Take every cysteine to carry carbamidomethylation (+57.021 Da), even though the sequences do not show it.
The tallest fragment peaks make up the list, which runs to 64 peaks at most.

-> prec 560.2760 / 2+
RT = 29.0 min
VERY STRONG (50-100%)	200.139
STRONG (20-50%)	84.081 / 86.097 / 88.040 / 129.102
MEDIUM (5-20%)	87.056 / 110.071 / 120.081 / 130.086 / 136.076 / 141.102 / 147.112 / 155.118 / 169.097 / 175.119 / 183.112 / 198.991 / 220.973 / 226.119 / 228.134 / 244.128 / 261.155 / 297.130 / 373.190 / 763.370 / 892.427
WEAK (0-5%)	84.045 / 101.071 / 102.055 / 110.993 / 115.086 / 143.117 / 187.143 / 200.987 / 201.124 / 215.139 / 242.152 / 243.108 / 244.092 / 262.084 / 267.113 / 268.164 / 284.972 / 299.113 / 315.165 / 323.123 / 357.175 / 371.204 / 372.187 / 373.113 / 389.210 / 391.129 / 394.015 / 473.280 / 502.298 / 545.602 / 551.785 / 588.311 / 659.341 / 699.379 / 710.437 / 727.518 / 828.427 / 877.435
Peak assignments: 147.112 y1 +K, 261.155 y2 +N, 389.210 y3 +Q, 502.298 y4 +L, 763.370 y6 +NM[Oxidation], 892.427 y7 +E, 228.134 b2 +NI, 357.175 b3 +E, 129.102 y1-H2O, 130.086 y1-NH3, 244.128 y2-NH3, 371.204 y3-H2O, 372.187 y3-NH3, 699.379 y6-CH4SO, 87.056 a1, 200.139 a2, 243.108 internal QN, 244.092 internal EN, 262.084 internal NM[Oxidation], 373.113 internal ENM[Oxidation]-H2O, 391.129 internal ENM[Oxidation], 84.045 E-H2O immonium, 84.081 K-NH3 immonium, 86.097 L/I immonium, 101.071 Q immonium, 102.055 E immonium
Call: NIENM[Oxidation]LQNK 0.99
Chemical formula: C45H78N14O17S
Theoretical neutral mass: 1118.5390 Da
Mass error: -1.4 ppm
Cleavages seen: 6 of 8
Precursor neutral mass: 1118.537 Da
Residues the ladder does not order: N1-I2, N4-M5

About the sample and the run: Source species: Homo sapiens. Recorded for this sample: strain: SNU175. Enzyme: trypsin. MS/MS fragmentation: HCD.